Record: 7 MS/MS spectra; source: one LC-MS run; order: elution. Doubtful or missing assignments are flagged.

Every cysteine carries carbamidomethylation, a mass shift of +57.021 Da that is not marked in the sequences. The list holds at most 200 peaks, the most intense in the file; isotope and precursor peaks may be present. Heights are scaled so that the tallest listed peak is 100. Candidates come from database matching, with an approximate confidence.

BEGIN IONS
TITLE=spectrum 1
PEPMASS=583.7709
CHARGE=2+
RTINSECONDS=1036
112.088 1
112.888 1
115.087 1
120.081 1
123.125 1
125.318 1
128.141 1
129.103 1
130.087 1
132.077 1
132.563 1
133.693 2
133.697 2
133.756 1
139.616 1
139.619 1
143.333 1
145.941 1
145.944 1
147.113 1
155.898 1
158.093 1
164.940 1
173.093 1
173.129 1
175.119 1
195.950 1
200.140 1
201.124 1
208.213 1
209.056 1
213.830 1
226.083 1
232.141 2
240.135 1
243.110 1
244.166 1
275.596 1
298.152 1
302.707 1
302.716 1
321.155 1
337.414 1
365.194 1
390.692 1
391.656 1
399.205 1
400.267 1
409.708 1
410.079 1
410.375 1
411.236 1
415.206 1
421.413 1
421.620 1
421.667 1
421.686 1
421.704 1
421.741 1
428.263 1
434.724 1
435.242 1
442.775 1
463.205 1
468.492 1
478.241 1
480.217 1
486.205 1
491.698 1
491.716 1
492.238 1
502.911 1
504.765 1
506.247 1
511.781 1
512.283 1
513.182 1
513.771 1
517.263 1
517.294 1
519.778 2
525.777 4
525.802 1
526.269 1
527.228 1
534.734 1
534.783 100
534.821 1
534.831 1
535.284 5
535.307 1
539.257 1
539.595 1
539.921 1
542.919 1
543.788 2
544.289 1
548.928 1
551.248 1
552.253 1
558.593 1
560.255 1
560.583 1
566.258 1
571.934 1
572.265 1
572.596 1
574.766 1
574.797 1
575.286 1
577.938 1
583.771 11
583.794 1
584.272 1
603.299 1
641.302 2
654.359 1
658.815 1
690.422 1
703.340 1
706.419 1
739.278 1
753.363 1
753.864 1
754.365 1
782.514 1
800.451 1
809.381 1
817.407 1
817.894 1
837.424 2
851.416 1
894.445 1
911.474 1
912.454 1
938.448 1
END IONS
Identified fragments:
112.088	R-NH3 immonium
158.093	y(1)-NH3
173.129	a(2)
175.119	y(1)
201.124	b(2)
232.141	y(2)
244.166	a(3)
321.155	y(7)-H3PO4²⁺
399.205	y(8)-H3PO4²⁺
400.267	a(4)
411.236	b(4)-NH3
415.206	y(5)-H3PO4
428.263	b(4)
434.724	y(9)-H3PO4²⁺
478.241	y(10)-H3PO4²⁺
513.182	y(5)
527.228	y(10)²⁺
534.783	precursor-H3PO4²⁺
535.284	precursor-H3PO4²⁺ iso1
574.766	precursor-H2O²⁺
583.771	precursor²⁺
584.272	precursor²⁺ iso1
641.302	y(7)-H3PO4
654.359	b(6)
739.278	y(7)
837.424	b(9)-H3PO4
894.445	b(10)-H3PO4
Candidates:
- LSARPEGGS[Phospho]GR 60%

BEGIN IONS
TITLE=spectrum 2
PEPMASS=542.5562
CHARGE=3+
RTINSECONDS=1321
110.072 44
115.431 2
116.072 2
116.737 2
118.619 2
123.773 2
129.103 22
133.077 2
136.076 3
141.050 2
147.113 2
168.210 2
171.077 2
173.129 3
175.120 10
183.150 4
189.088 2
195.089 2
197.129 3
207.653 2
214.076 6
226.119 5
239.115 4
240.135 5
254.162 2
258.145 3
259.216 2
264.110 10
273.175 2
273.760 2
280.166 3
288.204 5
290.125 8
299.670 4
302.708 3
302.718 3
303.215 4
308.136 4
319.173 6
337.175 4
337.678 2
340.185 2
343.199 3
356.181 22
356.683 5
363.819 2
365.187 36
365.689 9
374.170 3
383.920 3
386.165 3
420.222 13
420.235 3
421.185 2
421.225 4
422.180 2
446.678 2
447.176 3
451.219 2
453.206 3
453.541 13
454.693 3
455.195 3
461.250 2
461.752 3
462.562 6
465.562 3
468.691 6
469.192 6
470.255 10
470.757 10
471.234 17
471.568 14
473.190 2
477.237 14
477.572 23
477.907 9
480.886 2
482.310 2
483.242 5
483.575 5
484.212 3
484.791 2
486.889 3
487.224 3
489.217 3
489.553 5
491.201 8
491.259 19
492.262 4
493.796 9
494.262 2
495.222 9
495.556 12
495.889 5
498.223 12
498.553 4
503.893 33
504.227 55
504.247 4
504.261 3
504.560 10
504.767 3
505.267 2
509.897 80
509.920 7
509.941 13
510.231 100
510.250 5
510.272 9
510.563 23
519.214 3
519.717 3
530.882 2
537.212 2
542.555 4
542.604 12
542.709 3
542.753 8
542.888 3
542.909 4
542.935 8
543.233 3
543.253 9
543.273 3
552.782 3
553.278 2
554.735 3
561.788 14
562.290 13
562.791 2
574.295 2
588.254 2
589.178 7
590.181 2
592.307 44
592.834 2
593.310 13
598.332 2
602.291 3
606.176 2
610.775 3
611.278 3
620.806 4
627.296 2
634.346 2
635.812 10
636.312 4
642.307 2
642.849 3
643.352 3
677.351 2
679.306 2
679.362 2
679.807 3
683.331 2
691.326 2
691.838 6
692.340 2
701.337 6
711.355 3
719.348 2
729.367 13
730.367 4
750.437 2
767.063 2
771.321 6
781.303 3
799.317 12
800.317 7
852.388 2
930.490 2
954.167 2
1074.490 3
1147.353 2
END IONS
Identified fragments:
110.072	H immonium
171.077	b(2)-H3PO4
175.120	y(1)
308.136	b(3)-H3PO4
319.173	y(3)
356.181	y(7)-H2O²⁺
356.683	y(7)-H2O²⁺ iso1
365.187	y(7)²⁺
365.689	y(7)²⁺ iso1
420.222	y(4)
421.225	y(4) iso1
422.180	b(4)-H3PO4
453.206	y(12)³⁺
461.250	y(9)-H2O²⁺
468.691	b(8)-H3PO4²⁺
469.192	b(8)-H3PO4²⁺ iso1
470.255	y(9)²⁺
470.757	y(9)²⁺ iso1
486.889	y(13)³⁺
487.224	y(13)³⁺ iso1
491.259	y(5)
492.262	y(5) iso1
509.897	precursor-H3PO4³⁺
510.231	precursor-H3PO4³⁺ iso1
510.563	precursor-H3PO4³⁺ iso2
519.214	b(9)-H3PO4²⁺
519.717	b(9)-H3PO4²⁺ iso1
542.555	precursor³⁺
554.735	b(10)-H3PO4²⁺
561.788	y(11)-H3PO4²⁺
562.290	y(11)-H3PO4²⁺ iso1
562.791	y(11)-H3PO4²⁺ iso2
574.295	y(6)-H2O
589.178	b(5)-H3PO4
590.181	b(5)-H3PO4 iso1
592.307	y(6)
593.310	y(6) iso1
610.775	y(11)²⁺
611.278	y(11)²⁺ iso1
679.306	y(12)²⁺
679.807	y(12)²⁺ iso1
711.355	y(7)-H2O
729.367	y(7)
730.367	y(7) iso1
799.317	b(7)-H3PO4
800.317	b(7)-H3PO4 iso1
Candidates:
- S[Phospho]THNS[Phospho]PIHTATGSR 80%
- ST[Phospho]HNS[Phospho]PIHTATGSR 20%

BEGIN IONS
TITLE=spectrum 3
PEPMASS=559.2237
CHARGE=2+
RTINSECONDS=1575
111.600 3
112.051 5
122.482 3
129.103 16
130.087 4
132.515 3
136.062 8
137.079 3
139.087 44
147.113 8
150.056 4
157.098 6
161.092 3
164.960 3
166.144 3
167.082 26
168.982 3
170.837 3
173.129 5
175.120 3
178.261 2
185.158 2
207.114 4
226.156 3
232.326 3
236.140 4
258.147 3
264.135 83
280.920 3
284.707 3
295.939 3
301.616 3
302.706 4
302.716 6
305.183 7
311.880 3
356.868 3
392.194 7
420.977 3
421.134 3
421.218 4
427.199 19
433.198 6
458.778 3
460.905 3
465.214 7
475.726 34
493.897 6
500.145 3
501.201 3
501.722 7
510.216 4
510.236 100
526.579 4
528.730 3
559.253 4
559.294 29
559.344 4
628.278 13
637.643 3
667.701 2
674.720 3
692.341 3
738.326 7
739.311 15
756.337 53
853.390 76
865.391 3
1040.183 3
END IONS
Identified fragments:
129.103	y(1)-H2O
130.087	y(1)-NH3
147.113	y(1)
167.082	b(2)-H3PO4
264.135	b(3)-H3PO4
305.183	y(3)
392.194	b(4)-H3PO4
427.199	y(7)²⁺
465.214	y(4)
475.726	y(8)²⁺
510.236	precursor-H3PO4²⁺
628.278	y(5)
738.326	y(6)-H2O
739.311	y(6)-NH3
756.337	y(6)
853.390	y(7)
Candidates:
- S[Phospho]PPQYCGTK 99%
Molecular formula: C44H69N12O18PS
Mass error: +1.6 ppm
Cleavages seen: 7 of 8
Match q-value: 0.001

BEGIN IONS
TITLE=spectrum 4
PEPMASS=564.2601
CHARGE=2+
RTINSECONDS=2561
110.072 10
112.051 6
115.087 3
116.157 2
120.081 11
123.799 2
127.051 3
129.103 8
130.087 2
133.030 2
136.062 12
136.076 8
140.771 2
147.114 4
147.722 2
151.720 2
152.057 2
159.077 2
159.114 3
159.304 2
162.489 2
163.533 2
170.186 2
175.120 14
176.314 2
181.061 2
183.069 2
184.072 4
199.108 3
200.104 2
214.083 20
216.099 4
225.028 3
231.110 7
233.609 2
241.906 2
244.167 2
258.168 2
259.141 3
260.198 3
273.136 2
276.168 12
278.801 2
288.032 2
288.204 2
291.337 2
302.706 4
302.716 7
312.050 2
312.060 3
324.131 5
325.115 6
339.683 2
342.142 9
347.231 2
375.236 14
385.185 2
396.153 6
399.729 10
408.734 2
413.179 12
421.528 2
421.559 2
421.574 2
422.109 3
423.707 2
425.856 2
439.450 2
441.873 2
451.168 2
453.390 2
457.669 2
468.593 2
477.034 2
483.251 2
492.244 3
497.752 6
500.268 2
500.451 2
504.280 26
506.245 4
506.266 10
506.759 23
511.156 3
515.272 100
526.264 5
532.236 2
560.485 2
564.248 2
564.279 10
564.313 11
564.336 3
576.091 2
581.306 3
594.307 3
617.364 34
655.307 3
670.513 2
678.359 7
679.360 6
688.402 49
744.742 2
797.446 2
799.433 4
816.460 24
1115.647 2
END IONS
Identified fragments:
127.051	b(2)-H3PO4
175.120	y(1)
200.104	int(QA)
214.083	b(3)-H3PO4
216.099	int(SQ)
225.028	b(2)
259.141	y(2)-NH3
276.168	y(2)
312.060	b(3)
342.142	b(4)-H3PO4
375.236	y(3)
399.729	y(7)-H2O²⁺
408.734	y(7)²⁺
413.179	b(5)-H3PO4
422.109	b(4)-H2O
504.280	y(4)
511.156	b(5)
515.272	precursor-H3PO4²⁺
526.264	b(6)-H3PO4
617.364	y(5)
655.307	b(7)-H3PO4
688.402	y(6)
799.433	y(7)-NH3
816.460	y(7)
Candidates:
- S[Phospho]GSQALEVTR 90%
- SGS[Phospho]QALEVTR 10%
Molecular formula: C42H75N14O20P
Mass error: +3.3 ppm
Cleavages seen: 8 of 9
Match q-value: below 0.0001

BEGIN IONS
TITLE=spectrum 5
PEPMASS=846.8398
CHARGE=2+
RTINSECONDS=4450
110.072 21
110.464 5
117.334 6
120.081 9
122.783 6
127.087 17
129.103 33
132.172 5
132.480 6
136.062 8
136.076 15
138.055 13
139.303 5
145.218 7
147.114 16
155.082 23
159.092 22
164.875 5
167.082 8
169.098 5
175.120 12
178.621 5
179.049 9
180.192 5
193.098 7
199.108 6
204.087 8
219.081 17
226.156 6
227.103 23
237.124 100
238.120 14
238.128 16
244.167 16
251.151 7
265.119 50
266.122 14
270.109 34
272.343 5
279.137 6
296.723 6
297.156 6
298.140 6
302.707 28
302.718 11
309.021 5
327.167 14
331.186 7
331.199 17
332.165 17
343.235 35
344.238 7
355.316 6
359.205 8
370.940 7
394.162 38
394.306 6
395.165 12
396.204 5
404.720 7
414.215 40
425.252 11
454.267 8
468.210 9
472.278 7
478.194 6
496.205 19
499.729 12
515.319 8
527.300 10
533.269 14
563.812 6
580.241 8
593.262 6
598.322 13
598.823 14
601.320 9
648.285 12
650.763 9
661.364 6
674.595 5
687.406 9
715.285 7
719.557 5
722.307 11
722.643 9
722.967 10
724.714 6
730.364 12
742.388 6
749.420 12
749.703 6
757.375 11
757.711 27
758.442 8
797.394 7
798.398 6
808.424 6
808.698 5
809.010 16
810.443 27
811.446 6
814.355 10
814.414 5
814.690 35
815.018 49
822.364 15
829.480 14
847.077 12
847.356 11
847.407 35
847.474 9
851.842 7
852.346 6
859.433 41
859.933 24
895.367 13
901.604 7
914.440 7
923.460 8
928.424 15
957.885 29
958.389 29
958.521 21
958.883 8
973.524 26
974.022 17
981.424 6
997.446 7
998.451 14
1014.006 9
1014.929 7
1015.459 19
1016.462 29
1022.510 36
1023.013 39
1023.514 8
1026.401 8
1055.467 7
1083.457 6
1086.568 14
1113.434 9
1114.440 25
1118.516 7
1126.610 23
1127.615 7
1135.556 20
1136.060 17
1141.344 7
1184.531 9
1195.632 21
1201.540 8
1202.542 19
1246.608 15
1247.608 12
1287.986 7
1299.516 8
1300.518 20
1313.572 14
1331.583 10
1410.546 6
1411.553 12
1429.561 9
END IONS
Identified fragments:
129.103	y(1)-H2O
136.076	Y immonium
147.114	y(1)
159.092	W immonium
237.124	a(2)
238.128	a(2) iso1
265.119	b(2)
266.122	b(2) iso1
343.235	y(3)
344.238	y(3) iso1
394.162	b(3)
395.165	b(3) iso1
454.267	y(4)-H2O
472.278	y(4)
580.241	b(4)
601.320	y(5)
730.364	y(6)
928.424	y(8)-H3PO4
1015.459	y(9)-H3PO4
1026.401	y(8)
1113.434	y(9)
1201.540	y(10)-H3PO4
1299.516	y(10)
1410.546	y(11)-H2O
Candidates:
- TYEWSS[Phospho]EEEEPVK 98%
Molecular formula: C71H102N15O31P
Mass error: +2.8 ppm
Cleavages seen: 9 of 12
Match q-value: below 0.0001

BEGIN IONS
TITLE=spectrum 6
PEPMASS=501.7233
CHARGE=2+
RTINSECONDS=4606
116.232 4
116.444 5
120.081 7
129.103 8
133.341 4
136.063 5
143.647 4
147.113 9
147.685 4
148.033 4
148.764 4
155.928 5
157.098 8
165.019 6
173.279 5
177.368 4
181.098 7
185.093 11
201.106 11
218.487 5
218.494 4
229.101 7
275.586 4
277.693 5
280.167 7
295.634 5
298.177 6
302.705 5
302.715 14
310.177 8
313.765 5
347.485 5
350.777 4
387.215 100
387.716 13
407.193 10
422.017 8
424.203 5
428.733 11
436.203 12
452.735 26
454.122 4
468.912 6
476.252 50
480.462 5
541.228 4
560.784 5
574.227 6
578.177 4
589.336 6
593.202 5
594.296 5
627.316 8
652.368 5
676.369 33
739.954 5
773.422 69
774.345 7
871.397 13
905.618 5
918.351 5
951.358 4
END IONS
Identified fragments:
129.103	y(1)-H2O
147.113	y(1)
157.098	int(PS-CO)
185.093	int(PS)
201.106	a(2)
229.101	b(2)
280.167	int(PSL-H2O)
298.177	int(PSL)
310.177	y(2)
387.215	y(7)-H3PO4²⁺
387.716	y(7)-H3PO4²⁺ iso1
436.203	y(7)²⁺
452.735	precursor-H3PO4²⁺
476.252	y(4)-H3PO4
574.227	y(4)
589.336	y(5)-H3PO4
676.369	y(6)-H3PO4
773.422	y(7)-H3PO4
774.345	y(6)
871.397	y(7)
Candidates:
- MPSLPS[Phospho]YK 99%
Molecular formula: C42H68N9O15PS
Mass error: +2.7 ppm
Cleavages seen: 5 of 7
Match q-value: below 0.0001

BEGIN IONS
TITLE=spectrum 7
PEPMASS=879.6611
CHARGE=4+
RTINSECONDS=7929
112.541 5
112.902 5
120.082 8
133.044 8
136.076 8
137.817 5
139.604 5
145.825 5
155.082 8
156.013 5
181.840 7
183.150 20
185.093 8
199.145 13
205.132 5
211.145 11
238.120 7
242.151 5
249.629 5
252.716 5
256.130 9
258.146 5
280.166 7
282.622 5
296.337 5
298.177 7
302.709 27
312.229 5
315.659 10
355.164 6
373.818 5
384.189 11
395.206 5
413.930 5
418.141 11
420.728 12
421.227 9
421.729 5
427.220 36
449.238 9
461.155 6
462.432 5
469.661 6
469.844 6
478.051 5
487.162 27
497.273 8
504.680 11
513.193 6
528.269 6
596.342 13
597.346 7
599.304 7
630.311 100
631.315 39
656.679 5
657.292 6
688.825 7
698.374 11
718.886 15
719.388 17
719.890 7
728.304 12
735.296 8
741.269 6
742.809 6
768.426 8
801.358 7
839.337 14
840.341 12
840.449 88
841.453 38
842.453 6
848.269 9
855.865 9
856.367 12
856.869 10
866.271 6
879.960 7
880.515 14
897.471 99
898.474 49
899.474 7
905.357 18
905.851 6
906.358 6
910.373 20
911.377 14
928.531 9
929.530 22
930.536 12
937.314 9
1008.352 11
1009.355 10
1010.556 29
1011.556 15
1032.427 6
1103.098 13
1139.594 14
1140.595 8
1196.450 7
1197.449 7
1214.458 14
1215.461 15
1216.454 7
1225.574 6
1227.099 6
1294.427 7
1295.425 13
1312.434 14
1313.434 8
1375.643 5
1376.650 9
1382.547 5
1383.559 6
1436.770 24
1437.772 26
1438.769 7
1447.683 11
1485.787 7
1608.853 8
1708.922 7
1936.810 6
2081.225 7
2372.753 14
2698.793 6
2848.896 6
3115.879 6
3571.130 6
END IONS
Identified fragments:
133.044	a(1)
155.082	int(GP)
183.150	int(PI-CO)
185.093	int(PS)
211.145	int(PI)
238.120	int(PSA-H2O)
242.151	int(QL)
256.130	int(PSA)
258.146	y(2)-H2O
280.166	int(PSL-H2O)
298.177	int(PSL)
315.659	y(6)²⁺
355.164	int(PAGE)
384.189	int(PASQ)
418.141	b(4)
420.728	y(8)²⁺
421.227	y(8)²⁺ iso1
421.729	y(8)²⁺ iso2
427.220	int(PSLE)
449.238	y(9)²⁺
487.162	b(5)-H3PO4
497.273	int(PASQL)
596.342	int(PASQLV)
597.346	int(PASQLV) iso1
630.311	y(6)
631.315	y(6) iso1
718.886	y(14)²⁺
719.388	y(14)²⁺ iso1
719.890	y(14)²⁺ iso2
839.337	b(9)-H3PO4
840.341	b(9)-H3PO4 iso1
840.449	y(8)
841.453	y(8) iso1
842.453	y(8) iso2
848.269	b(8)-H2O
866.271	b(8)
897.471	y(9)
898.474	y(9) iso1
899.474	y(9) iso2
910.373	b(10)-H3PO4
911.377	b(10)-H3PO4 iso1
937.314	b(9)
1008.352	b(10)
1009.355	b(10) iso1
1010.556	y(10)
1011.556	y(10) iso1
1139.594	y(11)
1140.595	y(11) iso1
1214.458	b(13)-H3PO4
1215.461	b(13)-H3PO4 iso1
1216.454	b(13)-H3PO4 iso2
1294.427	b(13)-H2O
1312.434	b(13)
1313.434	b(13) iso1
1382.547	b(15)-H3PO4
1383.559	b(15)-H3PO4 iso1
1436.770	y(14)
1437.772	y(14) iso1
1438.769	y(14) iso2
1608.853	y(16)
Candidates:
- CGEAS[Phospho]PPSAACGSPASQLVATPSLELGPIPAGEEK 85%
Molecular formula: C145H236N39O56PS2
Mass error: +4.4 ppm
Cleavages seen: 12 of 34
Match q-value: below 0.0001

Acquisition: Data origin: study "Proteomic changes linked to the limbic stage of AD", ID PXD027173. Sample source (organism): Homo sapiens. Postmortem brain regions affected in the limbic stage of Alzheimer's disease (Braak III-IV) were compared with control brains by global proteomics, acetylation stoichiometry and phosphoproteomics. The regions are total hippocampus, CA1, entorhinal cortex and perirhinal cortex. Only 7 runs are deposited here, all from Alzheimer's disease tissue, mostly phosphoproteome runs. Sample conditions: material: brain tissue, perirhinal cortex; clinical group: Alzheimer's disease (Braak stage III-IV); extract: Fe(III)-IMAC phosphopeptide enrichment. The protease here was trypsin. Setup: Q Exactive HF, HCD.